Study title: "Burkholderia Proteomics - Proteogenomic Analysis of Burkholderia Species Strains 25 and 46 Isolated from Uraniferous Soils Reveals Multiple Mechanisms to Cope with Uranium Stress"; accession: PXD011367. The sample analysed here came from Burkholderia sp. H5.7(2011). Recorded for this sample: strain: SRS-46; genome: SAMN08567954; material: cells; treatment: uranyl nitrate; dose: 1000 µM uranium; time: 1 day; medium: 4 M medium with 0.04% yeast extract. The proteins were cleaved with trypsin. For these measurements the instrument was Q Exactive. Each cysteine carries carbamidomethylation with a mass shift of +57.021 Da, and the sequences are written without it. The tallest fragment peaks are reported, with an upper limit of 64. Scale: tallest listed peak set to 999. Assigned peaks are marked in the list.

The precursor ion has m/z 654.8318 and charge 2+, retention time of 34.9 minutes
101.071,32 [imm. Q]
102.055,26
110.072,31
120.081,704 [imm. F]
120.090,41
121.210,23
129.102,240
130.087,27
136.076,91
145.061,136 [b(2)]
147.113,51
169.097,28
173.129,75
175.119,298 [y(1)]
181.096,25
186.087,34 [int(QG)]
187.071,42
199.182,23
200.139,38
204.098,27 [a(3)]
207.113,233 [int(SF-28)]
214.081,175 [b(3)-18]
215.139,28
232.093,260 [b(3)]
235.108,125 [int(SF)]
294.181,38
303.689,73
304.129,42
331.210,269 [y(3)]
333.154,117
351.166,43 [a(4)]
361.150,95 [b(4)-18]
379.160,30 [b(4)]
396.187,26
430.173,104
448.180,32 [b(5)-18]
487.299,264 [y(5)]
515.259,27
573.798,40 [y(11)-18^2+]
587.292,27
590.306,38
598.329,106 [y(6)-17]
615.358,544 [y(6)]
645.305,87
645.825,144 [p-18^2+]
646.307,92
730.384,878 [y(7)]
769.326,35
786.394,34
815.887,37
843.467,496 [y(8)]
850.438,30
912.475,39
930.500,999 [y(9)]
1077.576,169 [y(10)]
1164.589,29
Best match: SGSFSIDQGVGVR
Probability correct: 99%
Elemental formula: C55H89N17O20
Cleavages seen: 9 of 12
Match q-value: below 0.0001
Precursor neutral mass: 1307.649 Da
Order not fixed by the main ion series: S1-G2, G9-V10, G11-V12